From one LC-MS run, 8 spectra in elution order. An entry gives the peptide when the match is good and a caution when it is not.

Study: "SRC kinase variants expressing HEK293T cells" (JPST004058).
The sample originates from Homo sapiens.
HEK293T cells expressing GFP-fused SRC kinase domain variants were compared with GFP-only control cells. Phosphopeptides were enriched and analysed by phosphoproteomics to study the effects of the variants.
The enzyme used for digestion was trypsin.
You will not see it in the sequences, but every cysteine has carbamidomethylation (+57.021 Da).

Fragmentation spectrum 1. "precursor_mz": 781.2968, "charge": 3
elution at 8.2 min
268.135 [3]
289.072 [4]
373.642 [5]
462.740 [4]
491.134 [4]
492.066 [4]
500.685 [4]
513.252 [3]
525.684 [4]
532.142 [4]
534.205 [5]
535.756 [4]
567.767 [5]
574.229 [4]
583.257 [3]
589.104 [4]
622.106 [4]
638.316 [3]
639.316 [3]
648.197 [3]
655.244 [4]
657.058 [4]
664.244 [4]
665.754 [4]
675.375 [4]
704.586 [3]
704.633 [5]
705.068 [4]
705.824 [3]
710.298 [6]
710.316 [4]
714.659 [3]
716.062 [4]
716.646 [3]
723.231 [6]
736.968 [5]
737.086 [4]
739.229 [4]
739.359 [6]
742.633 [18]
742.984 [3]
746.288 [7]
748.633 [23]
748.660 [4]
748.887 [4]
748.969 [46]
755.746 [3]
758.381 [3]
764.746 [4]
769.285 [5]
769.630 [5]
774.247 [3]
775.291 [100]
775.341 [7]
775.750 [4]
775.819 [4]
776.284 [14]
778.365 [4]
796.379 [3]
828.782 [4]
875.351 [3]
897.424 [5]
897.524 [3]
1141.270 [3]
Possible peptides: {"ERS[Phospho]RTGS[Phospho]ES[Phospho]SQTGTSTTSSR": "unlikely", "ERS[Phospho]RTGSES[Phospho]S[Phospho]QTGTSTTSSR": "unlikely", "ERS[Phospho]RTGS[Phospho]ESS[Phospho]QTGTSTTSSR": "unlikely", "ERSRTGS[Phospho]ES[Phospho]S[Phospho]QTGTSTTSSR": "unlikely"}
Assignments under the best match:
268.135 [3] = unassigned
289.072 [4] = unassigned
373.642 [5] = unassigned
462.740 [4] = unassigned
491.134 [4] = unassigned
492.066 [4] = unassigned
500.685 [4] = unassigned
513.252 [3] = y(10)^2
525.684 [4] = unassigned
532.142 [4] = unassigned
534.205 [5] = unassigned
535.756 [4] = unassigned
567.767 [5] = unassigned
574.229 [4] = unassigned
583.257 [3] = unassigned
589.104 [4] = unassigned
622.106 [4] = unassigned
638.316 [3] = y(6)
639.316 [3] = unassigned
648.197 [3] = unassigned
655.244 [4] = unassigned
657.058 [4] = unassigned
664.244 [4] = unassigned
665.754 [4] = unassigned
675.375 [4] = unassigned
704.586 [3] = unassigned
704.633 [5] = unassigned
705.068 [4] = unassigned
705.824 [3] = unassigned
710.298 [6] = b(5)
710.316 [4] = unassigned
714.659 [3] = unassigned
716.062 [4] = unassigned
716.646 [3] = unassigned
723.231 [6] = b(11)^2
736.968 [5] = unassigned
737.086 [4] = unassigned
739.229 [4] = unassigned
739.359 [6] = y(7)
742.633 [18] = unassigned
742.984 [3] = unassigned
746.288 [7] = unassigned
748.633 [23] = precursor-H3PO4^3
748.660 [4] = unassigned
748.887 [4] = unassigned
748.969 [46] = precursor-H3PO4^3 iso1
755.746 [3] = unassigned
758.381 [3] = unassigned
764.746 [4] = b(12)-H2O^2
769.285 [5] = unassigned
769.630 [5] = unassigned
774.247 [3] = unassigned
775.291 [100] = precursor-H2O^3
775.341 [7] = unassigned
775.750 [4] = unassigned
775.819 [4] = unassigned
776.284 [14] = unassigned
778.365 [4] = y(8)-H2O
796.379 [3] = y(8)
828.782 [4] = unassigned
875.351 [3] = unassigned
897.424 [5] = y(9)
897.524 [3] = unassigned
1141.270 [3] = unassigned

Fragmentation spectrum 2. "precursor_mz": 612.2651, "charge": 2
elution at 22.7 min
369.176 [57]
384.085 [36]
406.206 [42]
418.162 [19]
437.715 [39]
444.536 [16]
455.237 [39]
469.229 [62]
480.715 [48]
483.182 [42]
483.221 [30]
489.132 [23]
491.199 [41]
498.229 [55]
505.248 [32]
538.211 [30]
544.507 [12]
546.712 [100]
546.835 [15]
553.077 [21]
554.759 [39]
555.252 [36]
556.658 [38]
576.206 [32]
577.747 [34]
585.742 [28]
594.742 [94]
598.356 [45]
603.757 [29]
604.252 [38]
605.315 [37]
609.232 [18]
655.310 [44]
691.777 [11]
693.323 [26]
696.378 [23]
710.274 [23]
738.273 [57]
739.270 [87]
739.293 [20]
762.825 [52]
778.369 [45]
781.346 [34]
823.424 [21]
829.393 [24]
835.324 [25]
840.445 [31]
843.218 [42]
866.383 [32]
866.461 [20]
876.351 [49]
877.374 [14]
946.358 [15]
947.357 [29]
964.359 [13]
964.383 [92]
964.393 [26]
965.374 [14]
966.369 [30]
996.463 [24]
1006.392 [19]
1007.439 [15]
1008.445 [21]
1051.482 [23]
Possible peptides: {"SES[Phospho]PKEPEQL": "confident"}
Assignments:
369.176 [57] = b(7)-H3PO4^2
384.085 [36] = b(3)
406.206 [42] = unassigned
418.162 [19] = b(7)^2
437.715 [39] = unassigned
444.536 [16] = unassigned
455.237 [39] = y(8)-H3PO4^2
469.229 [62] = y(4)-NH3
480.715 [48] = unassigned
483.182 [42] = unassigned
483.221 [30] = unassigned
489.132 [23] = unassigned
491.199 [41] = unassigned
498.229 [55] = unassigned
505.248 [32] = unassigned
538.211 [30] = b(9)-NH3^2
544.507 [12] = unassigned
546.712 [100] = b(9)^2
546.835 [15] = unassigned
553.077 [21] = unassigned
554.759 [39] = unassigned
555.252 [36] = unassigned
556.658 [38] = unassigned
576.206 [32] = unassigned
577.747 [34] = unassigned
585.742 [28] = unassigned
594.742 [94] = unassigned
598.356 [45] = unassigned
603.757 [29] = precursor-NH3^2
604.252 [38] = unassigned
605.315 [37] = unassigned
609.232 [18] = b(5)
655.310 [44] = unassigned
691.777 [11] = unassigned
693.323 [26] = unassigned
696.378 [23] = unassigned
710.274 [23] = a(6)
738.273 [57] = b(6)
739.270 [87] = unassigned
739.293 [20] = unassigned
762.825 [52] = unassigned
778.369 [45] = unassigned
781.346 [34] = unassigned
823.424 [21] = y(7)-NH3
829.393 [24] = unassigned
835.324 [25] = b(7)
840.445 [31] = y(7)
843.218 [42] = unassigned
866.383 [32] = b(8)-H3PO4
866.461 [20] = unassigned
876.351 [49] = unassigned
877.374 [14] = unassigned
946.358 [15] = b(8)-H2O
947.357 [29] = b(8)-NH3
964.359 [13] = b(8)
964.383 [92] = unassigned
964.393 [26] = unassigned
965.374 [14] = unassigned
966.369 [30] = unassigned
996.463 [24] = unassigned
1006.392 [19] = unassigned
1007.439 [15] = y(8)
1008.445 [21] = unassigned
1051.482 [23] = unassigned

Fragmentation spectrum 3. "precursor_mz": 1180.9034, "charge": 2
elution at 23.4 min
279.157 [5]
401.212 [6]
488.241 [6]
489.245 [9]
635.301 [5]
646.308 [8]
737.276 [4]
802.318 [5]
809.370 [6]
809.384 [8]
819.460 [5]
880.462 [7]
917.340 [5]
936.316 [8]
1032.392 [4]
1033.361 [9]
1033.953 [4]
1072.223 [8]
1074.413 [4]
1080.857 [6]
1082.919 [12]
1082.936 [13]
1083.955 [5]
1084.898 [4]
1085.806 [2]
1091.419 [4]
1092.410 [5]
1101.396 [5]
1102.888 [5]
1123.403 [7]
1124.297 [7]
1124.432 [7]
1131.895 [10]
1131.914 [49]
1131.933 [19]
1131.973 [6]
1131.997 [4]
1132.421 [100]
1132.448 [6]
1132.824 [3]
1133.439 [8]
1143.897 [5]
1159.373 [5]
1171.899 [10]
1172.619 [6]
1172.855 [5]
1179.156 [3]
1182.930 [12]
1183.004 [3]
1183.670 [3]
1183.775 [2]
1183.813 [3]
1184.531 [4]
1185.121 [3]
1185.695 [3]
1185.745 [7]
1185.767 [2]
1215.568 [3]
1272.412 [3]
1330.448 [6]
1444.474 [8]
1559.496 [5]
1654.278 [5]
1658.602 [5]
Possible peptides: {"LSSSDRYS[Phospho]DAS[Phospho]DDSFS[Phospho]EPR": "possible", "LSSSDRYS[Phospho]DAS[Phospho]DDS[Phospho]FSEPR": "unlikely", "LSSSDRY[Phospho]SDAS[Phospho]DDSFS[Phospho]EPR": "unlikely", "LSSSDRY[Phospho]SDAS[Phospho]DDS[Phospho]FSEPR": "unlikely"}
Assignments under the best match:
279.157 [5] = unassigned
401.212 [6] = y(3)
488.241 [6] = unassigned
489.245 [9] = unassigned
635.301 [5] = unassigned
646.308 [8] = b(6)
737.276 [4] = unassigned
802.318 [5] = y(6)
809.370 [6] = unassigned
809.384 [8] = b(7)
819.460 [5] = unassigned
880.462 [7] = unassigned
917.340 [5] = y(7)
936.316 [8] = y(14)^2
1032.392 [4] = y(8)
1033.361 [9] = unassigned
1033.953 [4] = unassigned
1072.223 [8] = unassigned
1074.413 [4] = unassigned
1080.857 [6] = y(17)^2
1082.919 [12] = unassigned
1082.936 [13] = unassigned
1083.955 [5] = unassigned
1084.898 [4] = unassigned
1085.806 [2] = unassigned
1091.419 [4] = b(9)
1092.410 [5] = unassigned
1101.396 [5] = y(9)-H3PO4
1102.888 [5] = unassigned
1123.403 [7] = unassigned
1124.297 [7] = unassigned
1124.432 [7] = unassigned
1131.895 [10] = unassigned
1131.914 [49] = precursor-H3PO4^2
1131.933 [19] = unassigned
1131.973 [6] = unassigned
1131.997 [4] = unassigned
1132.421 [100] = unassigned
1132.448 [6] = unassigned
1132.824 [3] = unassigned
1133.439 [8] = unassigned
1143.897 [5] = unassigned
1159.373 [5] = unassigned
1171.899 [10] = precursor-H2O^2
1172.619 [6] = unassigned
1172.855 [5] = unassigned
1179.156 [3] = unassigned
1182.930 [12] = unassigned
1183.004 [3] = unassigned
1183.670 [3] = unassigned
1183.775 [2] = unassigned
1183.813 [3] = unassigned
1184.531 [4] = unassigned
1185.121 [3] = unassigned
1185.695 [3] = unassigned
1185.745 [7] = unassigned
1185.767 [2] = unassigned
1215.568 [3] = unassigned
1272.412 [3] = unassigned
1330.448 [6] = unassigned
1444.474 [8] = b(12)
1559.496 [5] = b(13)
1654.278 [5] = unassigned
1658.602 [5] = unassigned

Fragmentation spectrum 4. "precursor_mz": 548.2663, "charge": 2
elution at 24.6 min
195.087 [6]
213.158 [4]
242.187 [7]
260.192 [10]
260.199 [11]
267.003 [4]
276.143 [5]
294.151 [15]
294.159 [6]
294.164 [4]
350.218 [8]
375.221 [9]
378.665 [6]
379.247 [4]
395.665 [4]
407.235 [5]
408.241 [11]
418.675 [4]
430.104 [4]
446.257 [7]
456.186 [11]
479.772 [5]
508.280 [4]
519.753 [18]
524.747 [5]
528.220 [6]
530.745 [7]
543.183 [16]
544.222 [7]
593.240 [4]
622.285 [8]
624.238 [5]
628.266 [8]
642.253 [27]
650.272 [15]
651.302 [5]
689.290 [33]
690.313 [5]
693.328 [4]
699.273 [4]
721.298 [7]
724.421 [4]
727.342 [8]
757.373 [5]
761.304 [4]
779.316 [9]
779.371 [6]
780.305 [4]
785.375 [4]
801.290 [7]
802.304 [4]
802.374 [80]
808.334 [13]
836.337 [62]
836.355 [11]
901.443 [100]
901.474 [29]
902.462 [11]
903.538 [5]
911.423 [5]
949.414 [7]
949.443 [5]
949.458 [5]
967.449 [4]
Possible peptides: {"GHVLY[Phospho]ADIK": "confident"}
Assignments:
195.087 [6] = b(2)
213.158 [4] = int VL
242.187 [7] = y(2)-H2O
260.192 [10] = unassigned
260.199 [11] = y(2)
267.003 [4] = unassigned
276.143 [5] = b(3)-H2O
294.151 [15] = unassigned
294.159 [6] = b(3)
294.164 [4] = unassigned
350.218 [8] = int HVL
375.221 [9] = y(3)
378.665 [6] = unassigned
379.247 [4] = a(4)
395.665 [4] = unassigned
407.235 [5] = b(4)
408.241 [11] = unassigned
418.675 [4] = b(7)^2
430.104 [4] = int Y[Phospho]AD
446.257 [7] = y(4)
456.186 [11] = int VLY[Phospho]
479.772 [5] = unassigned
508.280 [4] = unassigned
519.753 [18] = y(8)^2
524.747 [5] = unassigned
528.220 [6] = unassigned
530.745 [7] = unassigned
543.183 [16] = int LY[Phospho]AD
544.222 [7] = unassigned
593.240 [4] = unassigned
622.285 [8] = unassigned
624.238 [5] = unassigned
628.266 [8] = unassigned
642.253 [27] = unassigned
650.272 [15] = b(5)
651.302 [5] = unassigned
689.290 [33] = y(5)
690.313 [5] = unassigned
693.328 [4] = unassigned
699.273 [4] = unassigned
721.298 [7] = b(6)
724.421 [4] = unassigned
727.342 [8] = unassigned
757.373 [5] = unassigned
761.304 [4] = unassigned
779.316 [9] = unassigned
779.371 [6] = unassigned
780.305 [4] = unassigned
785.375 [4] = unassigned
801.290 [7] = unassigned
802.304 [4] = unassigned
802.374 [80] = y(6)
808.334 [13] = a(7)
836.337 [62] = b(7)
836.355 [11] = unassigned
901.443 [100] = y(7)
901.474 [29] = unassigned
902.462 [11] = unassigned
903.538 [5] = unassigned
911.423 [5] = unassigned
949.414 [7] = b(8)
949.443 [5] = unassigned
949.458 [5] = unassigned
967.449 [4] = unassigned

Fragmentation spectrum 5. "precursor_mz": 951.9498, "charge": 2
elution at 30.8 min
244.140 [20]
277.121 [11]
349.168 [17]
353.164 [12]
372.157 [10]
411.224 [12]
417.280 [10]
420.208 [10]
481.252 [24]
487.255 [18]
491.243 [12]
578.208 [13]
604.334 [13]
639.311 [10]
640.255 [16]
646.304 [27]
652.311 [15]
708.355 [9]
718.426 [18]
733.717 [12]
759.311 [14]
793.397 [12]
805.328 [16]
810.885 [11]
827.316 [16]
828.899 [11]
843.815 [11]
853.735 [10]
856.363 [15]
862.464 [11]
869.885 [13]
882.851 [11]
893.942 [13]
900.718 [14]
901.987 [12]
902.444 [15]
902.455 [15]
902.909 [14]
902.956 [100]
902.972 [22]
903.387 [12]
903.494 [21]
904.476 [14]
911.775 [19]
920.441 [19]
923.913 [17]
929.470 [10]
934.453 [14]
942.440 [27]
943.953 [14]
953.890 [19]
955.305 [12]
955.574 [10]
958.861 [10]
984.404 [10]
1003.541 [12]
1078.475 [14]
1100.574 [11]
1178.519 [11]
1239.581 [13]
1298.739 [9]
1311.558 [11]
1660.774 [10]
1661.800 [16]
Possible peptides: {"SRPAS[Phospho]PEPELLPEADSK": "possible"}
Assignments:
244.140 [20] = b(2)
277.121 [11] = unassigned
349.168 [17] = y(3)
353.164 [12] = unassigned
372.157 [10] = unassigned
411.224 [12] = int LPEA
417.280 [10] = unassigned
420.208 [10] = y(4)
481.252 [24] = b(5)-H3PO4
487.255 [18] = unassigned
491.243 [12] = unassigned
578.208 [13] = unassigned
604.334 [13] = unassigned
639.311 [10] = unassigned
640.255 [16] = unassigned
646.304 [27] = y(6)
652.311 [15] = unassigned
708.355 [9] = unassigned
718.426 [18] = unassigned
733.717 [12] = unassigned
759.311 [14] = unassigned
793.397 [12] = unassigned
805.328 [16] = b(7)
810.885 [11] = unassigned
827.316 [16] = unassigned
828.899 [11] = unassigned
843.815 [11] = unassigned
853.735 [10] = unassigned
856.363 [15] = unassigned
862.464 [11] = unassigned
869.885 [13] = b(16)-H2O^2
882.851 [11] = unassigned
893.942 [13] = unassigned
900.718 [14] = unassigned
901.987 [12] = unassigned
902.444 [15] = unassigned
902.455 [15] = unassigned
902.909 [14] = unassigned
902.956 [100] = precursor-H3PO4^2
902.972 [22] = unassigned
903.387 [12] = unassigned
903.494 [21] = unassigned
904.476 [14] = unassigned
911.775 [19] = unassigned
920.441 [19] = unassigned
923.913 [17] = unassigned
929.470 [10] = unassigned
934.453 [14] = unassigned
942.440 [27] = unassigned
943.953 [14] = unassigned
953.890 [19] = unassigned
955.305 [12] = unassigned
955.574 [10] = unassigned
958.861 [10] = unassigned
984.404 [10] = unassigned
1003.541 [12] = unassigned
1078.475 [14] = unassigned
1100.574 [11] = unassigned
1178.519 [11] = unassigned
1239.581 [13] = b(11)-H2O
1298.739 [9] = unassigned
1311.558 [11] = unassigned
1660.774 [10] = unassigned
1661.800 [16] = unassigned

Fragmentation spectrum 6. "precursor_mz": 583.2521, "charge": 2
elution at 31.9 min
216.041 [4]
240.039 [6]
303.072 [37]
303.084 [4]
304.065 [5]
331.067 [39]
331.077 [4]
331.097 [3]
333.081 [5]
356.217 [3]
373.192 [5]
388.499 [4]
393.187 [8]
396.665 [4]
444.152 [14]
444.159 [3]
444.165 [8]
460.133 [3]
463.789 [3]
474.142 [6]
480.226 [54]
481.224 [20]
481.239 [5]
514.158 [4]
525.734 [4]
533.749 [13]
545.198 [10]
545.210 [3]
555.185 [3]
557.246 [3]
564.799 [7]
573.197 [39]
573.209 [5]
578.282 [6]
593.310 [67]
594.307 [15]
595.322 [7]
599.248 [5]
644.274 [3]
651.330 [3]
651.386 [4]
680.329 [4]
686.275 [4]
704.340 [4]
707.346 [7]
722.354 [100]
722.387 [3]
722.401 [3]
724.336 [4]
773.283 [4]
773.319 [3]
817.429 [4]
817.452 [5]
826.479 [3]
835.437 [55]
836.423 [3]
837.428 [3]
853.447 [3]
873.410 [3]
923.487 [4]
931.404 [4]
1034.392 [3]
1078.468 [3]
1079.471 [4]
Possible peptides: {"SY[Phospho]LEISSMR": "confident"}
Assignments:
216.041 [4] = imm(Y(ph))
240.039 [6] = unassigned
303.072 [37] = a(2)
303.084 [4] = unassigned
304.065 [5] = unassigned
331.067 [39] = b(2)
331.077 [4] = unassigned
331.097 [3] = unassigned
333.081 [5] = unassigned
356.217 [3] = int LEI
373.192 [5] = unassigned
388.499 [4] = unassigned
393.187 [8] = y(3)
396.665 [4] = unassigned
444.152 [14] = b(3)
444.159 [3] = unassigned
444.165 [8] = unassigned
460.133 [3] = unassigned
463.789 [3] = unassigned
474.142 [6] = unassigned
480.226 [54] = y(4)
481.224 [20] = unassigned
481.239 [5] = unassigned
514.158 [4] = unassigned
525.734 [4] = unassigned
533.749 [13] = unassigned
545.198 [10] = unassigned
545.210 [3] = unassigned
555.185 [3] = b(4)-H2O
557.246 [3] = unassigned
564.799 [7] = unassigned
573.197 [39] = b(4)
573.209 [5] = unassigned
578.282 [6] = unassigned
593.310 [67] = y(5)
594.307 [15] = unassigned
595.322 [7] = unassigned
599.248 [5] = int Y[Phospho]LEI
644.274 [3] = unassigned
651.330 [3] = unassigned
651.386 [4] = unassigned
680.329 [4] = unassigned
686.275 [4] = b(5)
704.340 [4] = y(6)-H2O
707.346 [7] = unassigned
722.354 [100] = y(6)
722.387 [3] = unassigned
722.401 [3] = unassigned
724.336 [4] = unassigned
773.283 [4] = unassigned
773.319 [3] = b(6)
817.429 [4] = y(7)-H2O
817.452 [5] = unassigned
826.479 [3] = unassigned
835.437 [55] = y(7)
836.423 [3] = unassigned
837.428 [3] = unassigned
853.447 [3] = unassigned
873.410 [3] = unassigned
923.487 [4] = unassigned
931.404 [4] = unassigned
1034.392 [3] = unassigned
1078.468 [3] = y(8)
1079.471 [4] = y(8) iso1

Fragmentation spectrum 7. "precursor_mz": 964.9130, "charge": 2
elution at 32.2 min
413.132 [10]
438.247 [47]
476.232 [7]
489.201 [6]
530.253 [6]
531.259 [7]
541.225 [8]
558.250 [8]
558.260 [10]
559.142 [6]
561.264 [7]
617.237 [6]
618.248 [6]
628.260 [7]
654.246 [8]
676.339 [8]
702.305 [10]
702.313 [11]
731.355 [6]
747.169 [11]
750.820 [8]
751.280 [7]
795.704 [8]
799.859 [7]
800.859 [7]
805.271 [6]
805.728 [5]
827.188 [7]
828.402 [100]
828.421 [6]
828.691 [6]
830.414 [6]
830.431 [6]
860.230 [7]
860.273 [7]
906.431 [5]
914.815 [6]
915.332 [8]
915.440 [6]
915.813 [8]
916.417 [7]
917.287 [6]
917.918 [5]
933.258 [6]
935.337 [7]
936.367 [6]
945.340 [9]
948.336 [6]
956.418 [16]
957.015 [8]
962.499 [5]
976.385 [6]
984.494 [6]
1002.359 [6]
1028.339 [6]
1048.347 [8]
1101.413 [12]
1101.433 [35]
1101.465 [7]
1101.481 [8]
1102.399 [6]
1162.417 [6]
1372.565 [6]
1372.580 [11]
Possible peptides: {"NSEVGASGY[Phospho]GVPGPTWDR": "probable"}
Assignments:
413.132 [10] = unassigned
438.247 [47] = unassigned
476.232 [7] = y(3)
489.201 [6] = unassigned
530.253 [6] = unassigned
531.259 [7] = unassigned
541.225 [8] = b(6)-NH3
558.250 [8] = b(6)
558.260 [10] = unassigned
559.142 [6] = unassigned
561.264 [7] = unassigned
617.237 [6] = unassigned
618.248 [6] = unassigned
628.260 [7] = b(7)-NH3
654.246 [8] = unassigned
676.339 [8] = unassigned
702.305 [10] = b(8)
702.313 [11] = unassigned
731.355 [6] = y(6)
747.169 [11] = unassigned
750.820 [8] = unassigned
751.280 [7] = unassigned
795.704 [8] = unassigned
799.859 [7] = y(15)^2
800.859 [7] = unassigned
805.271 [6] = unassigned
805.728 [5] = unassigned
827.188 [7] = unassigned
828.402 [100] = y(7)
828.421 [6] = unassigned
828.691 [6] = unassigned
830.414 [6] = unassigned
830.431 [6] = unassigned
860.230 [7] = unassigned
860.273 [7] = unassigned
906.431 [5] = unassigned
914.815 [6] = unassigned
915.332 [8] = unassigned
915.440 [6] = unassigned
915.813 [8] = unassigned
916.417 [7] = unassigned
917.287 [6] = unassigned
917.918 [5] = unassigned
933.258 [6] = unassigned
935.337 [7] = unassigned
936.367 [6] = unassigned
945.340 [9] = b(9)
948.336 [6] = unassigned
956.418 [16] = unassigned
957.015 [8] = unassigned
962.499 [5] = unassigned
976.385 [6] = unassigned
984.494 [6] = y(9)
1002.359 [6] = b(10)
1028.339 [6] = unassigned
1048.347 [8] = unassigned
1101.413 [12] = unassigned
1101.433 [35] = b(11)
1101.465 [7] = unassigned
1101.481 [8] = unassigned
1102.399 [6] = unassigned
1162.417 [6] = unassigned
1372.565 [6] = unassigned
1372.580 [11] = unassigned

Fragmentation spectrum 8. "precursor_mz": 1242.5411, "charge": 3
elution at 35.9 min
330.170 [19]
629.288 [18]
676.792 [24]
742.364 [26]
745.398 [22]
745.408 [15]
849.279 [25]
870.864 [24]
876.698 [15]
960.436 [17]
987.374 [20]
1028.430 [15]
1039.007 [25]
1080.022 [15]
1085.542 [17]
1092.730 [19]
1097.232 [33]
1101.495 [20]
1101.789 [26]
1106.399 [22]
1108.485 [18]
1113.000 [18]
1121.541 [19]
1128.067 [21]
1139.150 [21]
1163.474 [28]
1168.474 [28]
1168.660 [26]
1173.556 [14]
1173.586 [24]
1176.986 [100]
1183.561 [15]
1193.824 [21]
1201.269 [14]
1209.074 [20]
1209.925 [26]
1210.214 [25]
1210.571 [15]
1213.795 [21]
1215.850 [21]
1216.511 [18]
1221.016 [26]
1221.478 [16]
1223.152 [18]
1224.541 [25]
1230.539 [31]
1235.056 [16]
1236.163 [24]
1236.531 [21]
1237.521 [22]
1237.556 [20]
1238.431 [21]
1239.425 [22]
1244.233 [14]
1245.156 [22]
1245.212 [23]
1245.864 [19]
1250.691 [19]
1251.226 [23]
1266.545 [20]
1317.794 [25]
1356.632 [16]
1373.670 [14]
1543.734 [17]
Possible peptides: {"IEEQELSENTSLPAEEANGSLS[Phospho]EEEAN[Deamidated]GPELGSGK": "unlikely", "IEEQELSENTSLPAEEAN[Deamidated]GSLS[Phospho]EEEANGPELGSGK": "unlikely"}
Assignments under the best match:
330.170 [19] = unassigned
629.288 [18] = b(5)
676.792 [24] = unassigned
742.364 [26] = b(6)
745.398 [22] = unassigned
745.408 [15] = unassigned
849.279 [25] = unassigned
870.864 [24] = unassigned
876.698 [15] = unassigned
960.436 [17] = unassigned
987.374 [20] = unassigned
1028.430 [15] = y(20)^2
1039.007 [25] = unassigned
1080.022 [15] = unassigned
1085.542 [17] = unassigned
1092.730 [19] = unassigned
1097.232 [33] = unassigned
1101.495 [20] = unassigned
1101.789 [26] = unassigned
1106.399 [22] = unassigned
1108.485 [18] = unassigned
1113.000 [18] = unassigned
1121.541 [19] = unassigned
1128.067 [21] = unassigned
1139.150 [21] = unassigned
1163.474 [28] = unassigned
1168.474 [28] = y(23)-NH3^2
1168.660 [26] = unassigned
1173.556 [14] = b(10)
1173.586 [24] = unassigned
1176.986 [100] = y(23)^2
1183.561 [15] = unassigned
1193.824 [21] = unassigned
1201.269 [14] = unassigned
1209.074 [20] = unassigned
1209.925 [26] = unassigned
1210.214 [25] = unassigned
1210.571 [15] = unassigned
1213.795 [21] = unassigned
1215.850 [21] = unassigned
1216.511 [18] = unassigned
1221.016 [26] = unassigned
1221.478 [16] = unassigned
1223.152 [18] = unassigned
1224.541 [25] = y(24)-H2O^2
1230.539 [31] = unassigned
1235.056 [16] = unassigned
1236.163 [24] = unassigned
1236.531 [21] = precursor-H2O^3
1237.521 [22] = unassigned
1237.556 [20] = unassigned
1238.431 [21] = unassigned
1239.425 [22] = unassigned
1244.233 [14] = unassigned
1245.156 [22] = unassigned
1245.212 [23] = unassigned
1245.864 [19] = unassigned
1250.691 [19] = unassigned
1251.226 [23] = unassigned
1266.545 [20] = unassigned
1317.794 [25] = unassigned
1356.632 [16] = b(12)-NH3
1373.670 [14] = b(12)
1543.734 [17] = unassigned